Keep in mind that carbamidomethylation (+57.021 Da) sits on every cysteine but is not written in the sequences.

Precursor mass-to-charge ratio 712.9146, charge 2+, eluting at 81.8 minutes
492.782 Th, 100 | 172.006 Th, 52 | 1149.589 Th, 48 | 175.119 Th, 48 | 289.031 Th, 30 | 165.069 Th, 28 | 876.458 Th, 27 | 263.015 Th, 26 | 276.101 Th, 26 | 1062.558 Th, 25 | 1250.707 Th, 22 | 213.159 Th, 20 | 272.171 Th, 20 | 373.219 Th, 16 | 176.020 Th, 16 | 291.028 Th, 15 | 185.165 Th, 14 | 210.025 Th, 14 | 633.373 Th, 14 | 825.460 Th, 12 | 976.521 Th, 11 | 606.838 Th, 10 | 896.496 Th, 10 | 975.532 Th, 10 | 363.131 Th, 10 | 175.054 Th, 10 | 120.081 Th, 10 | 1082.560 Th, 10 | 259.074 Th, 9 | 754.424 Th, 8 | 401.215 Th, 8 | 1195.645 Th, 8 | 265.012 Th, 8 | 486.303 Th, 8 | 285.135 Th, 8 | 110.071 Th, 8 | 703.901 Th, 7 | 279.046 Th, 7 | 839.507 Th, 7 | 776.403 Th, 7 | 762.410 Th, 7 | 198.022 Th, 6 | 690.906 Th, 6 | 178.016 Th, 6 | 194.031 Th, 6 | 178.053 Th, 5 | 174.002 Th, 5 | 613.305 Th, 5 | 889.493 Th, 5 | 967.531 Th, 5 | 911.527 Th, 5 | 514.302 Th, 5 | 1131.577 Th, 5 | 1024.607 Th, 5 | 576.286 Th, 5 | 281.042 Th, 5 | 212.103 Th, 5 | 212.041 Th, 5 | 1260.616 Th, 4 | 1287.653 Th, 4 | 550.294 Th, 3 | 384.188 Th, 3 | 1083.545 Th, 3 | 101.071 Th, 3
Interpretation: VLLDAAATRLPER, secure, 99%
Mods: none | Molecular formula: C62H109N19O19 | Calculated monoisotopic mass: 1423.8147 Da | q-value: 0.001 | Organism: Pseudomonas aeruginosa | Observed mass: 1423.815 Da
Matched peaks: y1 175.119, a2 185.165, b2 213.159, y3-NH3 384.188, y3 401.215, y9++ 492.782, y4 514.302, y10++ 550.294, y11++ 606.838, precursor-H2O++ 703.901, y6-NH3 754.424, y7-NH3 825.460, y8-NH3 896.496, b9 911.527, y9-NH3 967.531, b10 1024.607, y10-NH3 1082.560, y11-NH3 1195.645, b12 1250.707

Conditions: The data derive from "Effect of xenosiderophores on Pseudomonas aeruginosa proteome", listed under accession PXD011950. Species sampled: Pseudomonas aeruginosa PAO1. Sample details: strain: PAO1; material: cell lysate; medium: iron-starvation medium. Protease used: trypsin. Data were collected on Q Exactive.